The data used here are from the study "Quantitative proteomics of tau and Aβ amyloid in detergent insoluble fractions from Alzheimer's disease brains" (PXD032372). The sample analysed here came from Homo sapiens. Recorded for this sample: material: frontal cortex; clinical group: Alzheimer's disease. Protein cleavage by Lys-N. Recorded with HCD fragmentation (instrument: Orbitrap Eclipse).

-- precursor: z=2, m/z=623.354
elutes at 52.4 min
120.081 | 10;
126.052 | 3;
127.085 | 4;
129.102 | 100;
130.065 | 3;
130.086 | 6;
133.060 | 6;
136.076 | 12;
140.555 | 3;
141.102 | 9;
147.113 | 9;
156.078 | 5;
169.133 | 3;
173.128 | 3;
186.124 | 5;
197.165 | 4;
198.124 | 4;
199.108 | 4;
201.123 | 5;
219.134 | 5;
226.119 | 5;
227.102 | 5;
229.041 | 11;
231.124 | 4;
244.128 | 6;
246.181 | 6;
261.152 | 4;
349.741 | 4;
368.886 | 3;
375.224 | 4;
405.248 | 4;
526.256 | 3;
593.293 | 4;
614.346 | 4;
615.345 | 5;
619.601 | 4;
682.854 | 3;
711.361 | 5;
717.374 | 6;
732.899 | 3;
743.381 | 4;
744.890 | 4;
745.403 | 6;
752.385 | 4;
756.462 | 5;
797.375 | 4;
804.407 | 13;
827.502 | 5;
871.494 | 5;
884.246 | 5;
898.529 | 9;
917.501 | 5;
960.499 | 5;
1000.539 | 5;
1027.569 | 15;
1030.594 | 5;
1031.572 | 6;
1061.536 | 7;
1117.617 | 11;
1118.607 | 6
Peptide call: KSLLSNLDEVK (0.99)
Explained intensity: 45%
Cleavages seen: 9 of 10
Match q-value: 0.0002
Protein match: Programmed cell death 6-interacting protein (PDCD6IP, Q8WUM4)
Protein positions: 553-563
Protein's organism: Homo sapiens
Precursor neutral mass: 1244.693 Da
Order not shown by the fragments: N6-L7
Assignments: 147.11 = y(1), 246.18 = y(2), 375.22 = y(3), 717.37 = y(6), 804.41 = y(7), 917.50 = y(8), 1030.59 = y(9), 1117.62 = y(10), 756.46 = b(7), 871.49 = b(8), 1000.54 = b(9), 129.10 = y(1)-H2O, 130.09 = y(1)-NH3, 198.12 = b(2)-H2O, 199.11 = b(2)-NH3, 614.35 = precursor-H2O++